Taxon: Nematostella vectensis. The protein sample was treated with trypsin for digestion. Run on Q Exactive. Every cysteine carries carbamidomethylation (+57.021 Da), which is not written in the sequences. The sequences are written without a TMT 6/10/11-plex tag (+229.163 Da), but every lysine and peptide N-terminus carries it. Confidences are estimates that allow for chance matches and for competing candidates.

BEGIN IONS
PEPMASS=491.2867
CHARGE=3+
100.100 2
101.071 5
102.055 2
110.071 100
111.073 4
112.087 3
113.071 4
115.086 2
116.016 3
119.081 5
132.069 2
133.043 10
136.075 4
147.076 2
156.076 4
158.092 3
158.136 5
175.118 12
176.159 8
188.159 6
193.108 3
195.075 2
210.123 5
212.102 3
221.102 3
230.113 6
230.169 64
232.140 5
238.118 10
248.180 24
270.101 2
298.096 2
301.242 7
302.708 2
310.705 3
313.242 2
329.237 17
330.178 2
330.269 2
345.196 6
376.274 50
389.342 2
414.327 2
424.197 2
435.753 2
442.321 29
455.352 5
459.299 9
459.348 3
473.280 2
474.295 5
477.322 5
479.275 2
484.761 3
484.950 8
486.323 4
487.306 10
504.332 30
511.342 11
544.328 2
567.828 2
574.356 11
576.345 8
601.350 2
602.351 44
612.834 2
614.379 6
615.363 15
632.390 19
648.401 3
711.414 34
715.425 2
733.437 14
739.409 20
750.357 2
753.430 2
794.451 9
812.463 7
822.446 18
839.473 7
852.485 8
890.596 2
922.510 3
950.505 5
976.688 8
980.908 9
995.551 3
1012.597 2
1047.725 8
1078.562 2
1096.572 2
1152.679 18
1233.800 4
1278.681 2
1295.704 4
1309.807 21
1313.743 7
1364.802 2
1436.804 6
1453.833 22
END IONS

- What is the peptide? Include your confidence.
  VICHTQQK - 99%

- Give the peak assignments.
  376.27 (y1), 504.33 (y2), 632.39 (y3), 733.44 (y4), 435.75 (y5^2), 329.24 (b1), 442.32 (b2), 602.35 (b3), 739.41 (b4), 484.76 (b6^2), 1096.57 (b7), 486.32 (y2-18), 487.31 (y2-17), 614.38 (y3-18), 615.36 (y3-17), 715.43 (y4-18), 852.49 (y5-18), 822.45 (b5-18), 950.51 (b6-18), 1078.56 (b7-18), 301.24 (a1), 414.33 (a2), 574.36 (a3), 711.41 (a4), 212.10 (int TQ-18), 230.11 (int TQ), 270.10 (int CH-28), 298.10 (int CH), 101.07 (Q immonium), 110.07 (H immonium), 133.04 (C(cam) immonium), 230.17 (tag ion), 111.07 (H immonium isotope)

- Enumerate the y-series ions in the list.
  y1, y2, y3, y4 and y5.